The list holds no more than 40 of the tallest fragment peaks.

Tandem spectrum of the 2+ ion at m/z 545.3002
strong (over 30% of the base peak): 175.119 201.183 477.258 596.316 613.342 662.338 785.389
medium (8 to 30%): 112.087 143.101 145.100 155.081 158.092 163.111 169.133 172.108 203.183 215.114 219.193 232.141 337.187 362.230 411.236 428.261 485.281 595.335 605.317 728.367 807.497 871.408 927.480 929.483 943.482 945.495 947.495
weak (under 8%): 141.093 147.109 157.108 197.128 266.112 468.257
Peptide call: [+304.2054]-GDQGPVGR
Posterior probability: 0.99
Could also be: none in contention
Modifications: an iTRAQ 8-plex tag on the N-terminus; Chemical formula: C38[13C]7H76N15[15N]O15; Intensity explained: 58%; Bonds covered: 6 of 7; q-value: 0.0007; Organism: Homo sapiens; Precursor neutral mass: 1088.586 Da; Order taken from the database: P5-V6
Peak labels:
  112.087 R-NH3 immonium
  155.081 internal GP
  157.108 y1-H2O
  158.092 y1-NH3
  169.133 internal PV-CO
  175.119 y1
  197.128 internal PV
  215.114 y2-NH3
  232.141 y2
  362.230 b1
  411.236 y4-NH3
  428.261 y4
  468.257 y5-NH3
  477.258 b2
  485.281 y5
  596.316 y6-NH3
  605.317 b3
  613.342 y6
  662.338 b4
  728.367 y7

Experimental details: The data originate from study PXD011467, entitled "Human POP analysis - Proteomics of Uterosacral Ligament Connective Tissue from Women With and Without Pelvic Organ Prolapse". The specimen is from Homo sapiens. The study looks for proteins that differ in uterosacral ligament connective tissue between women with pelvic organ prolapse and control women. Tissue from four prolapse patients and four controls was labelled with iTRAQ, and the labelled samples were pooled and analysed together; candidates were checked by western blot. Sample details: material: uterosacral ligament connective tissue. The proteins underwent trypsin digestion. Run on Q Exactive.